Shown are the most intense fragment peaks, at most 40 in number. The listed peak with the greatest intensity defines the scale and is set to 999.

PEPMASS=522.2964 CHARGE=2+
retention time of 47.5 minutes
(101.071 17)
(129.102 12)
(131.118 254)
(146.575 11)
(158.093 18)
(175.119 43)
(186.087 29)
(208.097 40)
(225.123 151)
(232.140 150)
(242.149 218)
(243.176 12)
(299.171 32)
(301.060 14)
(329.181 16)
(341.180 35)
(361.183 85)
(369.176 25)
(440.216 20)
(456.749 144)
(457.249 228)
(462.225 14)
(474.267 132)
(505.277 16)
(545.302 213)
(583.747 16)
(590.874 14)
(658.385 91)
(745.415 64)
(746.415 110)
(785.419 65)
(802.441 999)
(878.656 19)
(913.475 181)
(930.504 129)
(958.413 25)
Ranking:
  IQGSLALEGR, very strong, 99%
Calculated mass: 1042.5771 Da; Explained intensity: 77%; Species: Drosophila melanogaster; Order taken from the database: none
Fragment ions: 101.071 (Imm-Q) | 158.093 (y1-NH3+) | 175.119 (y1+) | 186.087 (int QG) | 225.123 (b2-NH3+) | 232.140 (y2+) | 242.149 (b2+) | 299.171 (b3+) | 329.181 (int GSLA) | 361.183 (y3+) | 369.176 (b4-NH3+) | 456.749 (y9-H2O++) | 474.267 (y4+) | 545.302 (y5+) | 658.385 (y6+) | 745.415 (y7+) | 785.419 (y8-NH3+) | 802.441 (y8+) | 913.475 (y9-NH3+) | 930.504 (y9+)

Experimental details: The biological source of the sample is Drosophila melanogaster. Conditions of this sample: strain: w1118; material: sperm from seminal vesicles; time: 7 days old; medium: cornmeal medium. Cleavage enzyme: trypsin. MS used: Q Exactive.